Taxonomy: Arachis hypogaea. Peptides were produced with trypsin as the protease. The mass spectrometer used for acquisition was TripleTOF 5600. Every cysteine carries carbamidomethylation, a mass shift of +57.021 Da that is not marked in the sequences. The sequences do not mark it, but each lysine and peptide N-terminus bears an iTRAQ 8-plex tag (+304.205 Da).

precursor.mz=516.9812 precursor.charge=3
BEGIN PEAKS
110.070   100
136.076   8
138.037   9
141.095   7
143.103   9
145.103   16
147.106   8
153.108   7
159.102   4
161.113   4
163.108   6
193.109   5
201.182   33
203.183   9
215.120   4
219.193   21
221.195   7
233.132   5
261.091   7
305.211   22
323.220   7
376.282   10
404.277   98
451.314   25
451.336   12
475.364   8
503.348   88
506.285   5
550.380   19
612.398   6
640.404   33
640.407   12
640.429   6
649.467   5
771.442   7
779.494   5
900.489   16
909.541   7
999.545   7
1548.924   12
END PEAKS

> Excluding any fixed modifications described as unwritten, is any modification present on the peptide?
The answer is no.

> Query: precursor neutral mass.
From (m/z − 1.00728) × 3 we get 1547.922 Da.

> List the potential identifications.
VVHMEVVK
ID confidence: very strong
Competing matches: none in contention

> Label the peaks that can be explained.
mz,ion
110.070,immonium H
404.277,b1
503.348,b2
451.314,y1
305.211,intact tag
550.380,y2
900.489,b5
1548.924,precursor
640.407,b3
376.282,a1
475.364,a2
261.091,internal ME
909.541,y5
771.442,b4
999.545,b6
612.398,a3
649.467,y3

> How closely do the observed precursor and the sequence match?
The theoretical m/z is 516.9846, which gives an error of -6.5 ppm.

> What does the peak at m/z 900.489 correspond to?
m/z 900.489 = b5; the first 5 residues (VVHME), charge 1+.

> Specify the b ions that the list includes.
b1, b2, b3, b4, b5 and b6.

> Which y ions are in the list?
y1, y2, y3 and y5.